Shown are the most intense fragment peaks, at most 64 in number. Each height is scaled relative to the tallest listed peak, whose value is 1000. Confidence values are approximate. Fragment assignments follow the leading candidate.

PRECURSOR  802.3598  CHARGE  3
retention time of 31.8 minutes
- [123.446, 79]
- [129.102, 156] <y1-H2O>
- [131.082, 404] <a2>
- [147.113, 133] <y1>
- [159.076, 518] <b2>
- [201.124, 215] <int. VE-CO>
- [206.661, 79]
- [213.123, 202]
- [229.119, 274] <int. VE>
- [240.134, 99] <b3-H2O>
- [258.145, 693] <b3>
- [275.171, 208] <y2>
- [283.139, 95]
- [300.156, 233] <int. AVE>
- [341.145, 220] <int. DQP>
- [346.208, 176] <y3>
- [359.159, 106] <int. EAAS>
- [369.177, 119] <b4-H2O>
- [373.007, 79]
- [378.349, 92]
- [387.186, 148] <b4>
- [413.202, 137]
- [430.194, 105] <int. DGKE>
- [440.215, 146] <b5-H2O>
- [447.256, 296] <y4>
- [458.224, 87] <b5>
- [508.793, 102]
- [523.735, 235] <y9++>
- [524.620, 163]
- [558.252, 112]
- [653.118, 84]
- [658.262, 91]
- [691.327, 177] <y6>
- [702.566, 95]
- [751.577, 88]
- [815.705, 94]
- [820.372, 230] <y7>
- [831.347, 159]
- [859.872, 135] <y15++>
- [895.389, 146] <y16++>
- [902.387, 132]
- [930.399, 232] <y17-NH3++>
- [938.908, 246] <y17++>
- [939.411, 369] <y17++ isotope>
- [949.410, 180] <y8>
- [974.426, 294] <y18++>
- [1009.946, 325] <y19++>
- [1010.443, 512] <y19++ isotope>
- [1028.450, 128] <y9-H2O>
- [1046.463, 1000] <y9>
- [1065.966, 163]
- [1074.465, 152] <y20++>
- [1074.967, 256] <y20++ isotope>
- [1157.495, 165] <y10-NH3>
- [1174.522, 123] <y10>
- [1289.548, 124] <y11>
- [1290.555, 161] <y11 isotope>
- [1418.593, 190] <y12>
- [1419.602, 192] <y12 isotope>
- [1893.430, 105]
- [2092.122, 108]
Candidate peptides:
- SAVEAASADGKEDQPEEEDTAQK (very high)
Elemental formula: C96H153N27O45; Monoisotopic mass: 2404.0514 Da; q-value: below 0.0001; Organism: Trichoplusia ni; Neutral mass: 2404.058 Da; Stretches of unproven order: S1-A2, D9-K11, E18-D19

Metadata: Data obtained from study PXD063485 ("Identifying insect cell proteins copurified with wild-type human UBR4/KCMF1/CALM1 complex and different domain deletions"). This one is from Trichoplusia ni. Conditions of this sample: strain: High Five cells; material: purified recombinant human UBR4/KCMF1/CALM1 complex with copurified insect proteins; extract: HisTrap affinity and size-exclusion purification. Proteolysis: trypsin. The peptide ions were fragmented by HCD; the mass spectrometer was Orbitrap Exploris 480.